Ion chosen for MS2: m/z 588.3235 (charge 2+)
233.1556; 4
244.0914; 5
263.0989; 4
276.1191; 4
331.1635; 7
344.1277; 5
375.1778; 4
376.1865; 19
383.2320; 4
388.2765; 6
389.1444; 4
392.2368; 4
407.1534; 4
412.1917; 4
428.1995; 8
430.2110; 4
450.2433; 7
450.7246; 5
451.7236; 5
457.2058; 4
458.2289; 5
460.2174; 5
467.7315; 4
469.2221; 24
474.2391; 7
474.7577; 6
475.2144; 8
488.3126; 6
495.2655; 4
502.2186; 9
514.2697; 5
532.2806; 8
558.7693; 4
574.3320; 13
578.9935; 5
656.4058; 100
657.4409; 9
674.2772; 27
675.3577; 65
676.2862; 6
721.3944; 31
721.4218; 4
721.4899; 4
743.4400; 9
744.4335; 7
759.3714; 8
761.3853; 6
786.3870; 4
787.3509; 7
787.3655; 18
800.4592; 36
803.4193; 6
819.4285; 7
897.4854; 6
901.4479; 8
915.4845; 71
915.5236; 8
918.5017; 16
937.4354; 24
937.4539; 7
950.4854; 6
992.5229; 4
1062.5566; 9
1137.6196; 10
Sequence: LFDGSPATLVR (confident, 99%)
Molecular formula: C53H86N14O16
Precursor mass error: -1.8 ppm
Matched intensity: 35%
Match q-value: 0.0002
Source protein: precorrin-2 dehydrogenase (CCNA_00024, A0A0H3C2J6)
Taxon: Caulobacter vibrioides
Annotation: {"b3": 376.1865, "internal-FDGS": 407.1534, "y4": 488.3126, "y6": 656.4058, "y7": 743.4400, "y8": 800.4592, "y9-H2O": 897.4854, "y9": 915.4845, "y10": 1062.5566}

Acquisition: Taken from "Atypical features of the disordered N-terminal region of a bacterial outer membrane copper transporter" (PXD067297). The analysed material came from Caulobacter vibrioides NA1000. Experimental condition: strain: NA1000; medium: PYE. The proteins had been digested by trypsin. The peptides were measured on timsTOF Pro.